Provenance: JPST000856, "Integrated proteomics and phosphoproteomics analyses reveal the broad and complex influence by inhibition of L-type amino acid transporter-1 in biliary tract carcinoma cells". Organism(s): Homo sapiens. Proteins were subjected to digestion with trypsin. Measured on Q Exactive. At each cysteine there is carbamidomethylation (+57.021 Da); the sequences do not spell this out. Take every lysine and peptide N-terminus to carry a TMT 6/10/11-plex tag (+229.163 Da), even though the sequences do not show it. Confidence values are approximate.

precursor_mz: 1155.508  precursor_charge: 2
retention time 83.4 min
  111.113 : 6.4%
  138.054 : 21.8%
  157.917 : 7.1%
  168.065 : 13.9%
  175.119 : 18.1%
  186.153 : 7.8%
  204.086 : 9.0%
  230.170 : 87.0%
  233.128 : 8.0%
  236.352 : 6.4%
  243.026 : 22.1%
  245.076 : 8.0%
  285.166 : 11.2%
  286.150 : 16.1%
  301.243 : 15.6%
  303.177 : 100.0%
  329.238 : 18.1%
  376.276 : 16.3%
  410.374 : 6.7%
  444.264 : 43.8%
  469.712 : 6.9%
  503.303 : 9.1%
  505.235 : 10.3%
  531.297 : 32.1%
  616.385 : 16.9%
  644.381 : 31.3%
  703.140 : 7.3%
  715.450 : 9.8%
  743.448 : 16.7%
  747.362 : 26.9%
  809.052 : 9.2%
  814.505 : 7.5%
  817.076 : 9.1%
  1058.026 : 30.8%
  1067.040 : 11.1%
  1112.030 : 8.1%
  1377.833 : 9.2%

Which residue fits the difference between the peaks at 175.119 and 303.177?
The match is glutamine (Q): gap 128.058, residue mass 128.059.

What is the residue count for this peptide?
17 residues in total.

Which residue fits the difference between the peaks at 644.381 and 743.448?
The step is 99.067; valine (V) has residue mass 99.068 and matches it.

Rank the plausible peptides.
VDSLVS(ph)LS(ph)EEDLESDQR
Assignment confidence: very high, 99%

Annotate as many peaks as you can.
175.119 = y1, 230.170 = intact tag, 245.076 = internal ED, 285.166 = y2-H2O, 286.150 = y2-NH3, 301.243 = a1, 303.177 = y2, 329.238 = b1, 444.264 = b2, 503.303 = a3, 505.235 = y4, 531.297 = b3, 616.385 = a4, 644.381 = b4, 715.450 = a5, 743.448 = b5, 747.362 = y6

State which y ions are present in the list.
y1, y2, y4 and y6.

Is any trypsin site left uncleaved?
Missed sites: 0.

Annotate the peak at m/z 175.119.
m/z 175.119 corresponds to y1, i.e. the last residue (R), charge 1+.